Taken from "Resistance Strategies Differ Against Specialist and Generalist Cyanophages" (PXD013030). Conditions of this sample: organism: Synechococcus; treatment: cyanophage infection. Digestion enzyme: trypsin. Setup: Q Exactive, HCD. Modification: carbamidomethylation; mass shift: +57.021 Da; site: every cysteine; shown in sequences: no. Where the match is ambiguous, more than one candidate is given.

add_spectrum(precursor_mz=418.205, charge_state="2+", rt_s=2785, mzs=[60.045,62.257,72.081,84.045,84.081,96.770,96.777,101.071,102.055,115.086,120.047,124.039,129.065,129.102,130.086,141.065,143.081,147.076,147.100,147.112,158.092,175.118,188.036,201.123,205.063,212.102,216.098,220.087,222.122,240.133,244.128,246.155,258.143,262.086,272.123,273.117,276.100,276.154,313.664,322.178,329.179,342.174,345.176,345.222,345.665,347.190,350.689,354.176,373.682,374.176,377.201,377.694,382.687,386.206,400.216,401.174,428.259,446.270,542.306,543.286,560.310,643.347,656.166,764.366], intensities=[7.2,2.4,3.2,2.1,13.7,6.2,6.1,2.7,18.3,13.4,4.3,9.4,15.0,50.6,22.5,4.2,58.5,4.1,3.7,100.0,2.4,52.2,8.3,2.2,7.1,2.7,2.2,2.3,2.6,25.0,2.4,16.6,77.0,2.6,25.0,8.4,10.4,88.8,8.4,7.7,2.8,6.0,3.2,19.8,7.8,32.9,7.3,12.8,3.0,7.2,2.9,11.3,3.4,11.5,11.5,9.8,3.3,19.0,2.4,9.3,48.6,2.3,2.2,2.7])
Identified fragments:
175.118,y1
246.155,y2
345.222,y3
446.270,y4
560.310,y5
354.176,y6²⁺
764.366,y7
382.687,y7²⁺
129.065,b2
276.100,b3
158.092,y1-NH3
428.259,y4-H2O
542.306,y5-H2O
543.286,y5-NH3
643.347,y6-CH4SO
322.178,y6-CH4SO²⁺
345.176,y6-H2O²⁺
345.665,y6-NH3²⁺
350.689,y7-CH4SO²⁺
373.682,y7-H2O²⁺
374.176,y7-NH3²⁺
212.102,b3-CH4SO
101.071,a2
386.206,p-CH4SO²⁺
72.081,Imm-V
Candidate sequences:
1. AGM(+15.99)NTVAR, probability 99%
Theoretical neutral mass: 834.4018 Da
Intensity explained: 29%
Bond coverage: 7 of 7
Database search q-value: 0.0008
Neutral mass: 834.395 Da
Order taken from the database: none